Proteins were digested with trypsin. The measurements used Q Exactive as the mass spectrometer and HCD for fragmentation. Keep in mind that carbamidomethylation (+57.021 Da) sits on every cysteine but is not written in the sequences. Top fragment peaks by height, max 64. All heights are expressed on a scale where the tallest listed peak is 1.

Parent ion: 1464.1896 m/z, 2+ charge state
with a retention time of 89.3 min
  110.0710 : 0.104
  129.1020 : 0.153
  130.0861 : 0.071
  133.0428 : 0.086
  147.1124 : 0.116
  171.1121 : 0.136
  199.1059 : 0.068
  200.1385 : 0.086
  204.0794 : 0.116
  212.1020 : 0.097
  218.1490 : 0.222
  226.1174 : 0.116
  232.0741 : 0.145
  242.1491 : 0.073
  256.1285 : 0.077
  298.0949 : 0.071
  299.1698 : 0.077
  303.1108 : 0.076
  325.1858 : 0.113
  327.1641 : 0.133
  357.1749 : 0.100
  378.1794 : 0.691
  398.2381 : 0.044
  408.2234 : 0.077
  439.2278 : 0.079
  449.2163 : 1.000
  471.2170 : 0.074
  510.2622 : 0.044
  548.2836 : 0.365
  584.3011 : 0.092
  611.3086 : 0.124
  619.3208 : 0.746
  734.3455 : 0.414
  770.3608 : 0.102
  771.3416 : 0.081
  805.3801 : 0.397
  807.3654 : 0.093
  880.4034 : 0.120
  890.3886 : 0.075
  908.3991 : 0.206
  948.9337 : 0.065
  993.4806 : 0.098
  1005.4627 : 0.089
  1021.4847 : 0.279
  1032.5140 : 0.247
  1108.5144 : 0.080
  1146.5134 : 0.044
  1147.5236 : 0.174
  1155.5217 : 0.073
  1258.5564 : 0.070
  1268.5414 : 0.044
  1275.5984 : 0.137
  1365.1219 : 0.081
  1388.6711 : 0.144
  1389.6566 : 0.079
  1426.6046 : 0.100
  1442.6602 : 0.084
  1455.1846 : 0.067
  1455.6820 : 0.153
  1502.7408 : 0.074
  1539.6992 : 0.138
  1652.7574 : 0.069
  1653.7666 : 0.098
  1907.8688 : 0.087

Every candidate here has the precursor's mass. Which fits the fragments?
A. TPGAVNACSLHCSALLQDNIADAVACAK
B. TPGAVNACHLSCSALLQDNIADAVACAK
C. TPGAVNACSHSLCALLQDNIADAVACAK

Candidate B, TPGAVNACHLSCSALLQDNIADAVACAK.

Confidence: almost certain, 99%
Marked peaks: 110.0710 imm(H) | 129.1020 y1-H2O+ | 130.0861 y1-NH3+ | 133.0428 imm(C(cam)) | 147.1124 y1+ | 171.1121 a2+ | 199.1059 b2+ | 200.1385 y2-H2O+ | 204.0794 internal AC-CO | 218.1490 y2+ | 226.1174 internal PGA | 232.0741 internal AC | 242.1491 internal LQ | 256.1285 b3+ | 298.0949 internal CH | 299.1698 a4+ | 303.1108 internal ACA | 325.1858 internal PGAV | 327.1641 b4+ | 357.1749 internal LQD | 378.1794 y3+ | 408.2234 b5-H2O+ | 439.2278 internal PGAVN | 449.2163 y4+ | 471.2170 internal LQDN | 510.2622 internal PGAVNA | 548.2836 y5+ | 611.3086 b7+ | 619.3208 y6+ | 734.3455 y7+ | 770.3608 b15++ | 771.3416 b8+ | 805.3801 y8+ | 880.4034 a9+ | 890.3886 b9-H2O+ | 908.3991 b9+ | 1005.4627 b19++ | 1021.4847 b10+ | 1032.5140 y10+ | 1108.5144 b11+ | 1146.5134 b22-NH3++ | 1147.5236 y11+ | 1258.5564 y12-NH3+ | 1268.5414 b12+ | 1275.5984 y12+ | 1365.1219 y26++ | 1388.6711 y13+ | 1426.6046 b14+ | 1455.1846 precursor-H2O++ | 1455.6820 precursor-NH3++ | 1539.6992 b15+ | 1652.7574 b16+ | 1653.7666 b16+ iso1